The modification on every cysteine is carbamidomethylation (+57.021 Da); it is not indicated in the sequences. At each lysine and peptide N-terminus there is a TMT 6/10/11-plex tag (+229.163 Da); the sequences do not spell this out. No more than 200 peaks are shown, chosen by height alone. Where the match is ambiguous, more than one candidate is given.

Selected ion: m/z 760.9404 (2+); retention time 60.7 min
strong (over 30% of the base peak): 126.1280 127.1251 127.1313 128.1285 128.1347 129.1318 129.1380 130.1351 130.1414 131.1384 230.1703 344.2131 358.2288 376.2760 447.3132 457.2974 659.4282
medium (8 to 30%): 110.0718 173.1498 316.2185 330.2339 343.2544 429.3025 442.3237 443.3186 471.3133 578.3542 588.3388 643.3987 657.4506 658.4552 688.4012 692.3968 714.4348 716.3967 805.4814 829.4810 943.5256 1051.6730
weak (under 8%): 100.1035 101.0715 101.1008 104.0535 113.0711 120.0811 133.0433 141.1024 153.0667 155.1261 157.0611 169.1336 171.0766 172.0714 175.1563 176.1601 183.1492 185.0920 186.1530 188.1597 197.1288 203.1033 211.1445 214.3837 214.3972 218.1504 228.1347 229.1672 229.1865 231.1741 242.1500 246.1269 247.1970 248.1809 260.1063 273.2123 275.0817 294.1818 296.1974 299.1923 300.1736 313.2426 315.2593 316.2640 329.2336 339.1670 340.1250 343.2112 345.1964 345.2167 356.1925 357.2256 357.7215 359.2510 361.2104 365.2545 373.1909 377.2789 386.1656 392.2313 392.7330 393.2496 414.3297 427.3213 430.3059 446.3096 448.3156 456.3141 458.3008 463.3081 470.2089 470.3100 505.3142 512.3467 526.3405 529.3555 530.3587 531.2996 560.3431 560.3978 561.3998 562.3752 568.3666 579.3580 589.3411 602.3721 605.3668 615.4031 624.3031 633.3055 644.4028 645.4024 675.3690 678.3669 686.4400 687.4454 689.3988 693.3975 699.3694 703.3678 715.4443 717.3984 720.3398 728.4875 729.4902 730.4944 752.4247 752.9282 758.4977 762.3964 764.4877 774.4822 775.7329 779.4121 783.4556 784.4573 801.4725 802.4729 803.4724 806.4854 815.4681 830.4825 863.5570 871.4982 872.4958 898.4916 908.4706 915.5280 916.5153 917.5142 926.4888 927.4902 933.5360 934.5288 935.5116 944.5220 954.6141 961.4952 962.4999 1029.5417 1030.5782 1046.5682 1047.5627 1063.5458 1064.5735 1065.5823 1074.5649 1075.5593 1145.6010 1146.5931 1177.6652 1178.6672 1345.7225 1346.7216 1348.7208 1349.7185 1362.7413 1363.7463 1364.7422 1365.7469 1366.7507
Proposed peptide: NLMQLNMAK
Certainty: high
Mods: only the fixed ones | Elemental formula: C60[13C]8H119N15[15N]2O17S2 | Monoisotopic mass: 1519.8620 Da | Explained intensity: 71% | From protein: Keratocan (Kera, O35367) | Protein positions: 194-202 | Protein's organism: Mus musculus | Neutral mass: 1519.866 Da
Annotation: 101.0715 immonium Q, 104.0535 immonium M, 126.1280 reporter, 127.1251 reporter, 127.1313 reporter, 128.1285 reporter, 128.1347 reporter, 129.1318 reporter, 129.1380 reporter, 130.1351 reporter, 130.1414 reporter, 131.1384 reporter, 228.1347 int LN, 230.1703 intact tag, 231.1741 intact tag 13C, 242.1500 int QL, 260.1063 int MQ, 316.2185 a1, 344.2131 b1, 345.2167 b1 13C, 356.1925 int QLN, 359.2510 y1-NH3, 373.1909 int LMQ, 376.2760 y1, 377.2789 y1 13C, 429.3025 a2, 430.3059 a2 13C, 447.3132 y2, 448.3156 y2 13C, 457.2974 b2, 458.3008 b2 13C, 560.3431 a3, 578.3542 y3, 579.3580 y3 13C, 588.3388 b3, 589.3411 b3 13C, 675.3690 y4-NH3, 688.4012 a4, 689.3988 a4 13C, 692.3968 y4, 693.3975 y4 13C, 699.3694 b4-NH3, 716.3967 b4, 717.3984 b4 13C, 752.4247 precursor-NH3^2, 752.9282 precursor-NH3^2 13C, 805.4814 y5, 806.4854 y5 13C, 829.4810 b5, 830.4825 b5 13C, 915.5280 a6, 916.5153 y6-NH3, 917.5142 y6-NH3 13C, 926.4888 b6-NH3, 927.4902 b6-NH3 13C, 933.5360 y6, 943.5256 b6, 944.5220 b6 13C, 1046.5682 a7, 1047.5627 a7 13C, 1064.5735 y7, 1065.5823 y7 13C, 1074.5649 b7, 1075.5593 b7 13C, 1145.6010 b8, 1177.6652 y8, 1178.6672 y8 13C

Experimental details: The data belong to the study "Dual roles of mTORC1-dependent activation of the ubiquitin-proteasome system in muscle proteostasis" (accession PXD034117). The sample under study is from Mus musculus. Conditions of this sample: material: skeletal muscle. Enzymatic digestion was performed using trypsin. Analysis was carried out on Q Exactive HF.